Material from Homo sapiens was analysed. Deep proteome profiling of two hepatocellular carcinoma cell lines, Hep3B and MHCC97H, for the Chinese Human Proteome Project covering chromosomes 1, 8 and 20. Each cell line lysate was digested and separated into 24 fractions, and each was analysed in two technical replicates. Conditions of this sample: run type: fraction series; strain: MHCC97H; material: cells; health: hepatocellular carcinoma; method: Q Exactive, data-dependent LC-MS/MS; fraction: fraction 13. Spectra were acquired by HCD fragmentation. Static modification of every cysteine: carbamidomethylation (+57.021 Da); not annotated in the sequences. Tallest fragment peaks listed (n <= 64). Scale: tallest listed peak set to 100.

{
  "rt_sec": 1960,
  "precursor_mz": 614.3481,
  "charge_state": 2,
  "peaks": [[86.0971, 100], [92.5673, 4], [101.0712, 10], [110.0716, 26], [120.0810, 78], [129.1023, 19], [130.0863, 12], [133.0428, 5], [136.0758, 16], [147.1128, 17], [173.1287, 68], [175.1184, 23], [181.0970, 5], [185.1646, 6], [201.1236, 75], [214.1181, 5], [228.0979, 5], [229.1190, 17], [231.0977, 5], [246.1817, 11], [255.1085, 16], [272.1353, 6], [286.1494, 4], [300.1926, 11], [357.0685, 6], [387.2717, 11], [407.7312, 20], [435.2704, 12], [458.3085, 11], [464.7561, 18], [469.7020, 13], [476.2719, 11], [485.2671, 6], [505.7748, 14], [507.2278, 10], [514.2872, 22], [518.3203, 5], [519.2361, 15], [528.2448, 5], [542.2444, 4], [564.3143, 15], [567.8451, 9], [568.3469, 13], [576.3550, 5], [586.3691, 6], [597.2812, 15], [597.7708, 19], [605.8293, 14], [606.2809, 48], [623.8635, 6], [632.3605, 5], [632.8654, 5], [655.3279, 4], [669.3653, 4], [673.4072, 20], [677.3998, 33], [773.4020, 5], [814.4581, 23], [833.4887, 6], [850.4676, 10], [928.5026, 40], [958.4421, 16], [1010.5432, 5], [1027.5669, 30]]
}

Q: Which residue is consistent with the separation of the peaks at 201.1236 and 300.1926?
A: That is a gap of 99.0690, so it matches valine (V) (residue mass 99.0684).

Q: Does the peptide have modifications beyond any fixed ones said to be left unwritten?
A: No, none to report.

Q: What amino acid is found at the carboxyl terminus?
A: Residue: arginine (R).

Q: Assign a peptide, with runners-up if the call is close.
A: SIVNHLEFLR (prob. 99%)

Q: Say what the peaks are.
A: y1 +R at 175.1184, y3 +FL at 435.2704, y4 +E at 564.3143, y5 +L at 677.3998, y6 +H at 814.4581, y6++ at 407.7312, y7 +N at 928.5026, y7++ at 464.7561, y8 +V at 1027.5669, y8++ at 514.2872, b2 +SI at 201.1236, b3 +V at 300.1926, y8-NH3 at 1010.5432, y8-NH3++ at 505.7748, a2 at 173.1287, prec-NH3++ at 605.8293, int VN at 214.1181, imm(L/I) at 86.0971, imm(H) at 110.0716, imm(F) at 120.0810